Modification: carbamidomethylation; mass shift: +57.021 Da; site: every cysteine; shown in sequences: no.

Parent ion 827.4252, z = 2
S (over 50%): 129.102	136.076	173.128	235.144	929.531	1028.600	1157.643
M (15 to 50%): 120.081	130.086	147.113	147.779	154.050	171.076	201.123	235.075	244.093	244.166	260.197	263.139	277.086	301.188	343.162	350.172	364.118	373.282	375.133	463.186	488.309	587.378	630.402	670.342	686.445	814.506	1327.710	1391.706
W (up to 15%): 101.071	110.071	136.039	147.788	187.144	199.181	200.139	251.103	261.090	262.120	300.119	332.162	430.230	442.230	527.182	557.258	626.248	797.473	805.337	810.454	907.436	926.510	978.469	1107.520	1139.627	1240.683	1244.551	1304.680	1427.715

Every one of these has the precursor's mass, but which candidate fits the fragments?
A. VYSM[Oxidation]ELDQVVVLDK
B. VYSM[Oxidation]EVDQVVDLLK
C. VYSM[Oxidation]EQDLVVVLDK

B fits best. Number of matched b and y ions: 8 for A, 15 for B and 8 for C.

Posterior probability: 99%
Matched peaks: 101.071: imm. Q, 129.102: y1-H2O, 130.086: y1-NH3, 136.076: imm. Y, 147.113: y1, 235.075: internal SM[Oxidation], 235.144: a2, 244.093: internal DQ, 251.103: internal YS, 260.197: y2, 263.139: b2, 277.086: internal M[Oxidation]E, 332.162: b3-H2O, 343.162: internal VDQ, 350.172: b3, 364.118: internal SM[Oxidation]E, 373.282: y3, 442.230: internal VDQV, 463.186: internal SM[Oxidation]EV, 488.309: y4, 527.182: internal YSM[Oxidation]E, 587.378: y5, 626.248: b5, 686.445: y6, 797.473: y7-NH3, 814.506: y7, 929.531: y8, 1028.600: y9, 1139.627: y10-H2O, 1157.643: y10, 1240.683: y11-CH4SO, 1304.680: y11, 1327.710: y12-CH4SO, 1391.706: y12